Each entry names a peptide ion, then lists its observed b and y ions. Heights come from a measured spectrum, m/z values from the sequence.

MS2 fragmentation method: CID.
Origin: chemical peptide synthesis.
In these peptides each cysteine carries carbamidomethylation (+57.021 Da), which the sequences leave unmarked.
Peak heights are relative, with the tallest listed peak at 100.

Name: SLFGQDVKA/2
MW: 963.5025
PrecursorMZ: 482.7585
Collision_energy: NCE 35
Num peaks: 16
201.123 32 b2
218.150 11 y2
317.218 8 y3
348.192 11 b3
382.701 47 y7 2+
405.213 3 b4
432.245 6 y4
438.235 16 b8 2+
439.243 3 y8 2+
533.272 4 b5
560.304 3 y5
617.325 31 y6
648.299 8 b6
747.367 23 b7
764.394 100 y7
875.462 2 b8

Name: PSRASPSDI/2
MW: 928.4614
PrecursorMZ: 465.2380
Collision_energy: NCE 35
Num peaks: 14
185.092 1 b2
247.129 6 y2
298.661 2 b6 2+
341.193 2 b3
342.177 4 b7 2+
399.691 100 b8 2+
412.230 2 b4
431.214 13 y4
499.262 19 b5
518.246 1 y5
596.315 1 b6
683.347 12 b7
798.374 15 b8
832.416 2 y8

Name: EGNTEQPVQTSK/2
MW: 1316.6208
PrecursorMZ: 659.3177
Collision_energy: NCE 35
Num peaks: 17
234.145 9 y2
301.114 3 b3
335.193 47 y3
402.162 8 b4
463.251 52 y4
509.264 3 y9 2+
531.205 25 b5
562.320 8 y5
566.286 6 y10 2+
594.796 3 y11 2+
787.431 100 y7
855.384 11 b8
916.473 38 y8
983.443 17 b9
1017.521 14 y9
1084.491 8 b10
1171.523 3 b11

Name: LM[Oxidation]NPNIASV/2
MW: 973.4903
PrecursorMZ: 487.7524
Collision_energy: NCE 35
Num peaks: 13
205.118 48 y2
261.127 22 b2
276.155 52 y3
375.170 17 b3
389.239 22 y4
472.222 17 b4
503.282 4 y5
586.265 13 b5
600.335 9 y6
699.349 100 b6
714.378 9 y7
770.387 74 b7
857.419 61 b8

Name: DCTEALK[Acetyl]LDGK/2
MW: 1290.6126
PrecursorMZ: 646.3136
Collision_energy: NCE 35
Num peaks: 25
204.134 16 y2
276.065 23 b2
301.679 4 y5 2+
319.161 38 y3
358.221 3 y6 2+
377.113 7 b3
393.740 2 y7 2+
432.245 76 y4
458.261 6 y8 2+
487.237 2 b8 2+
506.155 17 b4
508.785 3 y9 2+
573.261 8 b10 2+
577.192 27 b5
588.800 24 y10 2+
602.351 100 y5
690.276 49 b6
715.435 58 y6
786.472 63 y7
860.382 60 b7
915.515 42 y8
973.466 47 b8
1016.562 89 y9
1088.493 27 b9
1145.514 17 b10

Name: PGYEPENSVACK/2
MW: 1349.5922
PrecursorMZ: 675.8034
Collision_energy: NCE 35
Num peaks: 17
307.143 4 y2
318.145 12 b3
378.181 8 y3
447.187 38 b4
452.713 4 y8 2+
477.249 3 y4
564.281 4 y5
598.766 2 y10 2+
787.326 2 b7
807.367 2 y7
904.419 100 y8
973.426 3 b9
1033.462 12 y9
1044.463 4 b10
1196.525 4 y10
1204.494 2 b11
1253.547 5 y11

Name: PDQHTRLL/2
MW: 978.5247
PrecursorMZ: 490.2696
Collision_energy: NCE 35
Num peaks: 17
213.087 20 b2
245.186 9 y2
320.200 5 y5 2+
341.146 27 b3
368.180 35 b6 2+
384.230 58 y6 2+
401.287 23 y3
424.722 100 b7 2+
441.743 23 y7 2+
478.204 18 b4
502.335 45 y4
579.252 6 b5
639.394 48 y5
735.353 9 b6
767.452 33 y6
848.437 3 b7
882.479 6 y7

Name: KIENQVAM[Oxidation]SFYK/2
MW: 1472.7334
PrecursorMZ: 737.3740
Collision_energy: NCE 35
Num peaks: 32
242.186 7 b2
310.176 27 y2
356.703 2 b6 2+
371.229 14 b3
381.678 2 y6 2+
392.222 1 b7 2+
431.212 1 y7 2+
457.245 14 y3
465.739 3 b8 2+
485.272 11 b4
495.242 2 y8 2+
509.255 6 b9 2+
544.277 39 y4
552.263 6 y9 2+
582.790 4 b10 2+
613.330 9 b5
616.784 4 y10 2+
664.321 8 b11 2+
673.326 12 y11 2+
691.312 33 y5
712.399 34 b6
762.349 87 y6
783.436 20 b7
861.417 64 y7
930.471 18 b8
989.476 27 y8
1017.503 15 b9
1103.519 71 y9
1164.572 42 b10
1232.562 100 y10
1327.635 34 b11
1345.646 51 y11

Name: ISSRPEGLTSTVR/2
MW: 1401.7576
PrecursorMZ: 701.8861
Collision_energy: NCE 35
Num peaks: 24
375.235 1 y3
444.257 22 b4
462.267 5 y4
471.256 5 b9 2+
480.261 7 y9 2+
514.772 1 b10 2+
541.309 4 b5
558.312 2 y10 2+
563.315 8 y5
565.296 1 b11 2+
601.828 12 y11 2+
614.830 2 b12 2+
645.344 4 y12 2+
670.352 38 b6
676.399 4 y6
727.373 4 b7
733.420 44 y7
840.457 9 b8
862.463 4 y8
941.505 13 b9
959.516 100 y9
1028.537 5 b10
1129.585 8 b11
1228.653 24 b12

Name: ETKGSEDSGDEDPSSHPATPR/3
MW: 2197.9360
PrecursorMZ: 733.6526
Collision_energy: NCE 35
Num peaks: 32
271.158 1 y5 2+
272.172 3 y2
339.688 6 y6 2+
373.219 3 y3
374.161 2 b7 2+
383.204 3 y7 2+
417.677 2 b8 2+
426.720 3 y8 2+
444.257 3 y4
475.246 100 y9 2+
532.760 13 y10 2+
541.309 58 y5
597.281 14 y11 2+
654.794 3 y12 2+
678.368 8 y6
683.305 7 y13 2+
717.779 4 b14 2+
726.821 9 y14 2+
747.316 3 b7
765.400 5 y7
784.335 9 y15 2+
829.824 6 b16 2+
848.856 5 y16 2+
852.432 2 y8
892.372 6 y17 2+
913.869 2 b18 2+
920.883 28 y18 2+
949.485 11 y9
984.930 4 y19 2+
1006.396 3 b10
1135.439 2 b11
1250.465 17 b12